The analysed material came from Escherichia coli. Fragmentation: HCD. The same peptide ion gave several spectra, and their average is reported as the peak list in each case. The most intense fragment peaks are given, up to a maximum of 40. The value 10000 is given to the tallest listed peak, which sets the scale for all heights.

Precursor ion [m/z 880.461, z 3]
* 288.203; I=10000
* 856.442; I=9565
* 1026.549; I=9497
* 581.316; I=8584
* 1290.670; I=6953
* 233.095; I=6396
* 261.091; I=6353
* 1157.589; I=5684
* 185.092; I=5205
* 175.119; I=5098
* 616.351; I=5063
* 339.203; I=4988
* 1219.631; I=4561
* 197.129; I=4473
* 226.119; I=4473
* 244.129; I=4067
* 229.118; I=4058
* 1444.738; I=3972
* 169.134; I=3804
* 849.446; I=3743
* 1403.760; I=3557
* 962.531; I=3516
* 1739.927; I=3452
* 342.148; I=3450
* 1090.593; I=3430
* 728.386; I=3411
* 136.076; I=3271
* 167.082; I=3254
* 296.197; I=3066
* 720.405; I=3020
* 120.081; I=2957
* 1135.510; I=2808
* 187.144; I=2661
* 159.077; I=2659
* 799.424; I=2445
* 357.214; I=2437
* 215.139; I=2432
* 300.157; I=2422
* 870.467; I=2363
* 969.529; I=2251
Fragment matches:
175.119: y1
581.316: y5
728.386: y6
799.424: y7
856.442: y8
969.529: y9
1026.549: y10
1157.589: y11
1444.738: y14
1739.927: y17
870.467: y17++
261.091: b2
342.148: b3-H2O
233.095: a2
169.134: int(PV-CO)
197.129: int(PV)
229.118: int(VE)
296.197: int(PVV)
300.157: int(VEA)
120.081: immonium F
ID: EMVEALNLPVVSSLMGLGAFPATHR - probable, 90%
Share of listed intensity explained: 53%
Bond coverage: 11 of 24
Order not fixed by the main ion series: E1-M2, V3-L8, P9-V11, S12-L14, P21-H24